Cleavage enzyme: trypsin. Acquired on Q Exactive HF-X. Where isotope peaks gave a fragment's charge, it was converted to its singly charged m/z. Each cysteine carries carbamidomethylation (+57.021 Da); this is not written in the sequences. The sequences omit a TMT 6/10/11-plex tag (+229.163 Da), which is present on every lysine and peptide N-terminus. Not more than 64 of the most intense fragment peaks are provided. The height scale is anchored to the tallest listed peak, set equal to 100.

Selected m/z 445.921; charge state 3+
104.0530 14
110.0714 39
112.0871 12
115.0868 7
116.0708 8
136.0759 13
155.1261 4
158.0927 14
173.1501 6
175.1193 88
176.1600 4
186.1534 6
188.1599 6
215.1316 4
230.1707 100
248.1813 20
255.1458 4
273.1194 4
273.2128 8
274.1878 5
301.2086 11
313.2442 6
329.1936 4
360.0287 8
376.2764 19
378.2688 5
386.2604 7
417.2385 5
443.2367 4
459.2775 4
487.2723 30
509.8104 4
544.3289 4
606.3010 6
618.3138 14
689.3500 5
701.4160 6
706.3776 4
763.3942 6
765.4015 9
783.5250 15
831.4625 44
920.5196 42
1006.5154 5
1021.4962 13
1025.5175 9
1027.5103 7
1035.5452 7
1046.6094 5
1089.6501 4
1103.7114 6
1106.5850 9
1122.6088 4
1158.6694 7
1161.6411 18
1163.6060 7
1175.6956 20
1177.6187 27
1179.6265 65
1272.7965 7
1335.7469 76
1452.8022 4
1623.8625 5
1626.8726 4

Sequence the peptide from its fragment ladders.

Taking the precursor at m/z 445.921 with its charge of 3+, we get a neutral mass of 1334.741 Da.

Starting from water plus a proton (19.018), the y series reads from the C-terminus:
y1 175.1193: +156.1015 = R
y ion 920.5196: +745.4003 = unidentified residues
y ion 1035.5452: +115.0256 = D
MH+ minus the last y ion: 300.20 = A with the terminal +229.16

Start at 1.007 (a proton) and follow the b series from the N-terminus:
b1 301.2086: +300.2013 = A with the terminal +229.16
b ion 487.2723: +186.0637 = a gap, perhaps W, or A + D, or E + G
b ion 618.3138: +131.0415 = M
b ion 689.3500: +71.0362 = A
b ion 1046.6094: +357.2594 = K(+229.16)
b ion 1161.6411: +115.0317 = D
Remaining mass between the last b ion and MH+ - H2O: 156.10 = R

Joining the ladders at b 487.2723 and y 920.5196: 71.04 = A

The spectrum matches ADAMAKDR, whose calculated mass is 1334.738 Da.

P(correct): 0.99
What each peak is: imm M (104.05), imm R-NH3 (112.09), y1-NH3 (158.09), y1 (175.12), intact tag (230.17), y2-NH3 (273.12), a1 (273.21), b1 (301.21), a3 (459.28), b3 (487.27), int AKD (544.33), b4 (618.31), b5 (689.35), y4-NH3 (701.42), y6 (920.52), y7 (1035.55), b6 (1046.61), b7 (1161.64), precursor (1335.75)